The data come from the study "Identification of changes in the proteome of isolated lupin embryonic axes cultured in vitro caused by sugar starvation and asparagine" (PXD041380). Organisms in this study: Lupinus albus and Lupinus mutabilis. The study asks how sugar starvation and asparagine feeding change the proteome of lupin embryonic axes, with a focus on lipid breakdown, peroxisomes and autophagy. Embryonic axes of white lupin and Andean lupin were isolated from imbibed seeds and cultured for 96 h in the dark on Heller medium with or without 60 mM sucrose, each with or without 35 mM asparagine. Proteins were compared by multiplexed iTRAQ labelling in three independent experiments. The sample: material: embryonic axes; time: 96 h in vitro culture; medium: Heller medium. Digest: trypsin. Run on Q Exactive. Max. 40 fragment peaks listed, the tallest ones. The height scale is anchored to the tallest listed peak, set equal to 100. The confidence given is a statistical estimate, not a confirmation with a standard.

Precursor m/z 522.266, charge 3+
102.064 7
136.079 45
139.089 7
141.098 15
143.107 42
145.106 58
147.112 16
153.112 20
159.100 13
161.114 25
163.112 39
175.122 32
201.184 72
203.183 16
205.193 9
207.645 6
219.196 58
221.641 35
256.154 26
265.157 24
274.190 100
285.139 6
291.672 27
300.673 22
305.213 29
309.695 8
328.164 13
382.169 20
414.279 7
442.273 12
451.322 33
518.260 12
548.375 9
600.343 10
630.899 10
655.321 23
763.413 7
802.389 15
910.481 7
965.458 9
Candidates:
1. [iTRAQ8plex]-HSAYFHEDVR - confident
Formula: C63[13C]7H101N20[15N]O20; Theoretical neutral mass: 1563.7737 Da; Intensity explained: 49%; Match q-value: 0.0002; Order taken from the database: E7-D8
Identified fragments: 136.079 is immonium Y | 175.122 is y1 | 221.641 is b1++ | 256.154 is b2-H2O++ | 265.157 is b2++ | 274.190 is y2 | 285.139 is int. FH | 291.672 is b3-H2O++ | 300.673 is b3++ | 305.213 is whole tag | 328.164 is y5++ | 414.279 is a1 | 442.273 is b1 | 518.260 is y4 | 600.343 is b3 | 655.321 is y5 | 763.413 is b4 | 802.389 is y6 | 910.481 is b5 | 965.458 is y7